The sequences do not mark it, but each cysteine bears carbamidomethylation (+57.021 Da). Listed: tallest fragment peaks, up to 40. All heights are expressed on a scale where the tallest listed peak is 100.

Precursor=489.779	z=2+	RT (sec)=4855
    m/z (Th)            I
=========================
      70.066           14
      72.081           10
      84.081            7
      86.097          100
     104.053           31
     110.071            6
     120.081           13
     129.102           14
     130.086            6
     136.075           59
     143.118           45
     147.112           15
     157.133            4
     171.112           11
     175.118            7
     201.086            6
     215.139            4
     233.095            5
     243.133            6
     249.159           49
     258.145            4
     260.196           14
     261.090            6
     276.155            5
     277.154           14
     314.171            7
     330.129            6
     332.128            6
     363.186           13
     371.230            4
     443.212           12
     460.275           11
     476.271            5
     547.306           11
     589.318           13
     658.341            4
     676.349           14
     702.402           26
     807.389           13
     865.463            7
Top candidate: LYIEAEIK
How sure: 99%
Theoretical neutral mass: 977.5433 Da; Matched intensity: 63%; Source protein: Cleavage stimulation factor subunit 3 (Cstf3, Q99LI7); Protein positions: 70-77; Taxon: Mus musculus; Observed mass: 977.543 Da; Order not fixed by the main ion series: A5-E6
Interpreted peaks: 84.081 (immonium K-NH3); 86.097 (immonium L/I); 129.102 (y1-H2O); 130.086 (y1-NH3); 136.075 (immonium Y); 147.112 (y1); 201.086 (int EA); 215.139 (int IE-CO); 243.133 (int IE); 249.159 (a2); 260.196 (y2); 277.154 (b2); 314.171 (int IEA); 330.129 (int EAE); 371.230 (y3-H2O); 443.212 (int IEAE); 460.275 (y4); 589.318 (y5); 702.402 (y6); 865.463 (y7)
Likely interfering peptide: GLMEALSEK, 2+, precursor 489.25. Ions: 171.112 (b2); 276.155 (y2); 363.186 (y3); 476.271 (y4); 547.306 (y5); 676.349 (y6); 807.389 (y7)

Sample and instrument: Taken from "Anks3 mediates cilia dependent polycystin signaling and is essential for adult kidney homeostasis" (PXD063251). In terms of species, the sample is from Mus musculus. Sample conditions: strain: Pkd1 flox/flox; Pax8rtTA; TetOCre; material: primary kidney cell culture; extract: anti-Anks3 immunoprecipitate, 75 kDa gel band. The digest was prepared with trypsin. Spectra from Q Exactive Plus.